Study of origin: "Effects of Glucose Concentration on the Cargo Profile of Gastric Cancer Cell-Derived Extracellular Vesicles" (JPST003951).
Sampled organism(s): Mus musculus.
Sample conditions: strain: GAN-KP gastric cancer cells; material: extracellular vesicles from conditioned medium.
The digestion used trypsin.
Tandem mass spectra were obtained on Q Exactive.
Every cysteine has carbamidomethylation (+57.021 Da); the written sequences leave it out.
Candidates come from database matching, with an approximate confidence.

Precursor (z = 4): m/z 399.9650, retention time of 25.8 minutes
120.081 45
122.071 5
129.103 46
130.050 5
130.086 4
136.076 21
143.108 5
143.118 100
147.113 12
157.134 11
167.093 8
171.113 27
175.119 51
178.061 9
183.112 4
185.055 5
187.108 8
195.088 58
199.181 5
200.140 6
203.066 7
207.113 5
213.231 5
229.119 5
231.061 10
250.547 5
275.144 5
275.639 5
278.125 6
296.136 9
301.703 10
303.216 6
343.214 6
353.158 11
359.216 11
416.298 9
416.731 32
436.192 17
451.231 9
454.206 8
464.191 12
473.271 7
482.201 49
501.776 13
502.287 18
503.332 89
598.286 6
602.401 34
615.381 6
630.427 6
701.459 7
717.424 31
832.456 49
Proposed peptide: GHTGEIGLDDVSLKR [99%]
Chemical formula: C67H113N21O24
Share of listed intensity explained: 69%
Backbone bonds with an ion: 12 of 14
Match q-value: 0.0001
Taxon: Mus musculus
Measured neutral mass: 1595.831 Da
Matched peaks:
internal IG-28: 143.12
a(2): 167.09
internal IG: 171.11
y(1): 175.12
internal VS: 187.11
b(2): 195.09
y(3)-17(2+): 200.14
internal DD-28: 203.07
internal LD: 229.12
internal DD: 231.06
b(3)-18: 278.13
b(3): 296.14
y(5)(2+): 301.70
y(2): 303.22
b(4): 353.16
y(6)(2+): 359.22
y(3): 416.30
y(7)(2+): 416.73
a(5): 454.21
b(5)-18: 464.19
y(8)(2+): 473.27
b(5): 482.20
y(4): 503.33
y(5): 602.40
y(6): 717.42
y(7): 832.46